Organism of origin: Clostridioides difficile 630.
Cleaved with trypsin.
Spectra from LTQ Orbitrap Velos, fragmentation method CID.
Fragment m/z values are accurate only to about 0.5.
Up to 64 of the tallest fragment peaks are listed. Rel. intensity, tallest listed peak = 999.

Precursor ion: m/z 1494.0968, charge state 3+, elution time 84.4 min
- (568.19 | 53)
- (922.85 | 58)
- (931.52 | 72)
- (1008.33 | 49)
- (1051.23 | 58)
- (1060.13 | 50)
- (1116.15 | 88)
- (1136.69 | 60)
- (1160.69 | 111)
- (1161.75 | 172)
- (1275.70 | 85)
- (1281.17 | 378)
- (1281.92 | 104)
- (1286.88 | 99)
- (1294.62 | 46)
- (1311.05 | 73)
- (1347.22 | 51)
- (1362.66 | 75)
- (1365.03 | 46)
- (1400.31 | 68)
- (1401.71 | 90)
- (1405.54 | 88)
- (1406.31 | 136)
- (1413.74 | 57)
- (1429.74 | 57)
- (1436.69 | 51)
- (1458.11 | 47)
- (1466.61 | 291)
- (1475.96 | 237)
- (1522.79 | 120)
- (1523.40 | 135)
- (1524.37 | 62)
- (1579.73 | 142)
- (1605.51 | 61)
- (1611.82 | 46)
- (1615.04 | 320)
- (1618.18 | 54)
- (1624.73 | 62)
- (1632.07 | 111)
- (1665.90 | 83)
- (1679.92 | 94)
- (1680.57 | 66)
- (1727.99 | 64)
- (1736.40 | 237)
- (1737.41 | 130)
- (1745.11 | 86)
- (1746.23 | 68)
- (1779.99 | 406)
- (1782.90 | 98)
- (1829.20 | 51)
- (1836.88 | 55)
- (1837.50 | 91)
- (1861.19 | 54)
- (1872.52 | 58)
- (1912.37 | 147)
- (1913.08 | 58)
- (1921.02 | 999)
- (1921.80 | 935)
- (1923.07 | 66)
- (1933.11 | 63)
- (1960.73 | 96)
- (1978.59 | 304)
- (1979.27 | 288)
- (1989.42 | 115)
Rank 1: TYQMDPANSN(+0.98)EAIIETELDILEGADILMVKPALSYLDIIR with an M+1 precursor
How sure: 0.40
Close rivals: TYQMDPAN(+0.98)SNEAIIETELDILEGADILMVKPALSYLDIIR with an M+1 precursor (0.10); other (0.50)
Peaks accounted for (first sequence): {"1008.33": "b9+", "1160.69": "y10+", "1281.17": "y35+++", "1401.71": "y25++", "1436.69": "b13+", "1522.79": "y27++", "1605.51": "y29-H2O++", "1632.07": "y14+", "1736.40": "y31++", "1745.11": "y15+", "1746.23": "y15+ isotope", "1779.99": "y32++ or b16+", "1872.52": "y34++", "1912.37": "y35-H2O++", "1913.08": "y17-H2O+", "1921.02": "y35++", "1978.59": "y36++"}